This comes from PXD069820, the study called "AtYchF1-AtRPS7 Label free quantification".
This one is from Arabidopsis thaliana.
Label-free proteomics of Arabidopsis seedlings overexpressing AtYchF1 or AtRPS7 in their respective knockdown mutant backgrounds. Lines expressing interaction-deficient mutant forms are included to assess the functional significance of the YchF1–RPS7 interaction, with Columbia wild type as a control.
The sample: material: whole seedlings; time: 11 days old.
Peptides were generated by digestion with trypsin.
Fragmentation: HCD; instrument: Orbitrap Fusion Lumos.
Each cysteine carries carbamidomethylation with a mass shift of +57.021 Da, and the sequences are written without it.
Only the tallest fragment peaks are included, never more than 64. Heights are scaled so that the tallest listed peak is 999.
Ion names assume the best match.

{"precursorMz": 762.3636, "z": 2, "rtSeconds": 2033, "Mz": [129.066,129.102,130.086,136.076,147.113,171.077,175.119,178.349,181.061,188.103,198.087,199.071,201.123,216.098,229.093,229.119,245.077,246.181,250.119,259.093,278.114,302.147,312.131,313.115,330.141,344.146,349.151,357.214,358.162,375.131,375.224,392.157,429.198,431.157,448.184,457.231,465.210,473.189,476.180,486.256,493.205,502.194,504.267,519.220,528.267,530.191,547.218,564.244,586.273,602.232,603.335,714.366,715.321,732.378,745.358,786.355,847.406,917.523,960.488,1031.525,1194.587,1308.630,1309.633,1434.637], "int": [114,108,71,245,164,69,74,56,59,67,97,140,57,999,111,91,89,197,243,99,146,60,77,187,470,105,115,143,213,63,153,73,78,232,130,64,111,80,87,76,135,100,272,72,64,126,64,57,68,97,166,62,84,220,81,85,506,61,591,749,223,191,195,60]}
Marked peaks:
147.113: y1
246.181: y2
375.224: y3
504.267: y4
603.335: y5
732.378: y6
847.406: y7
960.488: y8
1031.525: y9
1194.587: y10
1308.630: y11
216.098: b2
330.141: b3
493.205: b4
564.244: b5
129.102: y1-18
130.086: y1-17
357.214: y3-18
486.256: y4-18
714.366: y6-18
198.087: b2-18
199.071: b2-17
312.131: b3-18
313.115: b3-17
476.180: b4-17
547.218: b5-17
188.103: a2
302.147: a3
465.210: a4
201.123: int. LD-28
229.093: int. NN
229.119: int. LD
245.077: int. DE
250.119: int. NY-28
259.093: int. EE
278.114: int. NY
344.146: int. DEV
349.151: int. NYA
358.162: int. LDE
392.157: int. NNY
429.198: int. ALDE
457.231: int. LDEV
473.189: int. DEVE
136.076: Y immonium
1309.633: y11 iso1
Top hit: TNNYALDEVEEVK
Est. probability: 99%
Monoisotopic mass: 1522.7151 Da; Cleavages seen: 11 of 12; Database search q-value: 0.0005; Measured neutral mass: 1522.713 Da; Residues whose order the peaks leave open: T1-N2